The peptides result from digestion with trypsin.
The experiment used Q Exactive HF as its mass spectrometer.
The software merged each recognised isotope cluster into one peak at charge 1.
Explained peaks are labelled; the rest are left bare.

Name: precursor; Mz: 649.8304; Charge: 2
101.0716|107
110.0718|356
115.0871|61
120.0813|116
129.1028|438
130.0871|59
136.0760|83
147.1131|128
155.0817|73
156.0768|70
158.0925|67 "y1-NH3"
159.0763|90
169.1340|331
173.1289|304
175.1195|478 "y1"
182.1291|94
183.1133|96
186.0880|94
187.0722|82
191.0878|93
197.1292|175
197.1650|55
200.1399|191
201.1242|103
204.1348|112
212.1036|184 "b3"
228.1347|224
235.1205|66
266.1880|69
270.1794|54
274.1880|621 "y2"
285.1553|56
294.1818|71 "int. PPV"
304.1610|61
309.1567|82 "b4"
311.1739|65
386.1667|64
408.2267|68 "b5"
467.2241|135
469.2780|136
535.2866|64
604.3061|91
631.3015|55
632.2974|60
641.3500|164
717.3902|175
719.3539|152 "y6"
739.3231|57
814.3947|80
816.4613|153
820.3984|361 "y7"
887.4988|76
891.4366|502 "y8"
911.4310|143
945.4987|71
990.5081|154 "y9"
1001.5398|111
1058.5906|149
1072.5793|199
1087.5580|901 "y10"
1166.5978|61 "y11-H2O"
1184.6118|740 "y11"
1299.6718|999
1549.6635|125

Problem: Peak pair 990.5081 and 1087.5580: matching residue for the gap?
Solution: For a gap of 97.0499, the match is proline (P), with residue mass 97.0528.

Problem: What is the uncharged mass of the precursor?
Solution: Subtract 1.00728 from the m/z and multiply the result by 2: 1297.646 Da.

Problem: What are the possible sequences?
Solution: GGPPVATAVC(cam)DVR (0.99)